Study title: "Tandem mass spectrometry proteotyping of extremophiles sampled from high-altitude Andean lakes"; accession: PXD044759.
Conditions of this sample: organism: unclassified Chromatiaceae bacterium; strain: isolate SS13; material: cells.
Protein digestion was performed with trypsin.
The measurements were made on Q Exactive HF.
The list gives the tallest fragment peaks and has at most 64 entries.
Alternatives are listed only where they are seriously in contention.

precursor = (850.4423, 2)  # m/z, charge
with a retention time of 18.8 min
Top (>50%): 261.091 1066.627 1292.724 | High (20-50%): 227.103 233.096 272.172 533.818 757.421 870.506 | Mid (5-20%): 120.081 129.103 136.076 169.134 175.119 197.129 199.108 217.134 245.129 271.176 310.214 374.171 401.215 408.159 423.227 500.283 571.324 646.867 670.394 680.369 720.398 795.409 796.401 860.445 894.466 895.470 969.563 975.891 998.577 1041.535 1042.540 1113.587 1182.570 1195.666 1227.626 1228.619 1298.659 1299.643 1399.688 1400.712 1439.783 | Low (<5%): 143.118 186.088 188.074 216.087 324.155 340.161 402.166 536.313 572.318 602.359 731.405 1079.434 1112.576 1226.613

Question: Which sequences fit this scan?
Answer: {"MEFPEPVISVAVEPR": "99%"}

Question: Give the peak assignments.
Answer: 1066.627 is y10 | 1292.724 is y12 | 261.091 is b2 | 757.421 is y7 | 870.506 is y8 | 272.172 is y2 | 227.103 is internal-PE | 533.818 is y10++ | 233.096 is a2 | 571.324 is y5 | 120.081 is F immonium | 1195.666 is y11 | 720.398 is y13++ | 199.108 is internal-PE-CO | 408.159 is b3 | 197.129 is internal-PV | 374.171 is internal-EFP | 169.134 is internal-PV-CO | 175.119 is y1 | 423.227 is internal-PEPV | 670.394 is y6 | 310.214 is internal-PVI | 646.867 is y12++ | 401.215 is y3 | 500.283 is y4 | 217.134 is internal-FP-CO | 1439.783 is y13 | 245.129 is internal-FP | 324.155 is internal-PEP

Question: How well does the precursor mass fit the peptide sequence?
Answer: Error +2.9 ppm vs. calculated m/z 850.4398.

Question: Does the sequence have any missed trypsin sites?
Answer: Missed cleavages: none.

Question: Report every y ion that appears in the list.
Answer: y1, y2, y3, y4, y5, y6, y7, y8, y10, y11, y12 and y13.

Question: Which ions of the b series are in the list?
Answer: b2 and b3.